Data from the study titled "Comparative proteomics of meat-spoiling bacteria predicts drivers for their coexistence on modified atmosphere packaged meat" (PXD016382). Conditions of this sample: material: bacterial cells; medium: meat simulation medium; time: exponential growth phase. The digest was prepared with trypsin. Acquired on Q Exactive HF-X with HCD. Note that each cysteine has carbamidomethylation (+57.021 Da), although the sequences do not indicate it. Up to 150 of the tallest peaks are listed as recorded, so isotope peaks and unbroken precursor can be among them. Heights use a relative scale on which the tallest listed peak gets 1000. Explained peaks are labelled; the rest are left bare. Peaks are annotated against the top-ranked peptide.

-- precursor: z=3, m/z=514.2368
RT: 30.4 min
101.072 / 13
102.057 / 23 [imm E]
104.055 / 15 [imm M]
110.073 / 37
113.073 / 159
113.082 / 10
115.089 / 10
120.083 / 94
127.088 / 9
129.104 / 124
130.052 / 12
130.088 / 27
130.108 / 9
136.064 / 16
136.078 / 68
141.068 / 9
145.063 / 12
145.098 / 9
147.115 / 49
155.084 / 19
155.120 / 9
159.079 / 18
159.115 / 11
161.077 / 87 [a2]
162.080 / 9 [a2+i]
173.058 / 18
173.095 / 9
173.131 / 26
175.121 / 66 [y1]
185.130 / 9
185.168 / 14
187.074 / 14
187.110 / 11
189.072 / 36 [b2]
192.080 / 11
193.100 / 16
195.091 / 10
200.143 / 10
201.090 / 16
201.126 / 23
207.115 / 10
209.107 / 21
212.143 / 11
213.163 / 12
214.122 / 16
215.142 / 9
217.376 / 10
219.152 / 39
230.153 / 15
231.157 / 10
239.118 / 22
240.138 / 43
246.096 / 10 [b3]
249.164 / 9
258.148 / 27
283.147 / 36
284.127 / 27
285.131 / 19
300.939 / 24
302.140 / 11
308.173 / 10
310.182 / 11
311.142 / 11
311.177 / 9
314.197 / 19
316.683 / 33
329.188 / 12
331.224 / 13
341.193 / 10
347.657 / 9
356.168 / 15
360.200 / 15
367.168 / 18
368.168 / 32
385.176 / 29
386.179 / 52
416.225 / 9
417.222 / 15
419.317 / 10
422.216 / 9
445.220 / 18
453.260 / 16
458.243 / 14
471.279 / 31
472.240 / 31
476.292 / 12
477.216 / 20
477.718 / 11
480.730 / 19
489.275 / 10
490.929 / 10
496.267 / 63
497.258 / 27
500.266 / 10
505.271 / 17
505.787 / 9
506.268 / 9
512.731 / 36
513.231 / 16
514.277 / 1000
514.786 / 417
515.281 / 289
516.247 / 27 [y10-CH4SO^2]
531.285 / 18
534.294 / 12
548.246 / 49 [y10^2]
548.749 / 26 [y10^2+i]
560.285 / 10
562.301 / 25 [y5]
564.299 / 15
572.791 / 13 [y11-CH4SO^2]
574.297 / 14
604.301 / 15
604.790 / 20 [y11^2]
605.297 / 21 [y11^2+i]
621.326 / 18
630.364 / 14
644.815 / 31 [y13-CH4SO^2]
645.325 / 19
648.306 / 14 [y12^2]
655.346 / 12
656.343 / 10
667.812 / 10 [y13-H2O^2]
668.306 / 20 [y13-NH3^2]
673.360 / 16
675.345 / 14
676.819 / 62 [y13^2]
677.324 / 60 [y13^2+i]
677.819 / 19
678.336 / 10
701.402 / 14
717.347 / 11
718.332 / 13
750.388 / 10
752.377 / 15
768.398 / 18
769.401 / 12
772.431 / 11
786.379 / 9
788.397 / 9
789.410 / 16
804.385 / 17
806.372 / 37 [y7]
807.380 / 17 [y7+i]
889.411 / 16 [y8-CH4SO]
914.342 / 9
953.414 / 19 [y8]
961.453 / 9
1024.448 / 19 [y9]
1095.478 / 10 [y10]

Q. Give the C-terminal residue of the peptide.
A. Arginine, i.e. R.

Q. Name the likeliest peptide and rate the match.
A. GMGSLAAM[+15.9949]EN[+0.9840]GSKDR
Conf.: highly likely

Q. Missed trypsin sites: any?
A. 1; cleavage was missed after K13.

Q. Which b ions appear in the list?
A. b2 and b3.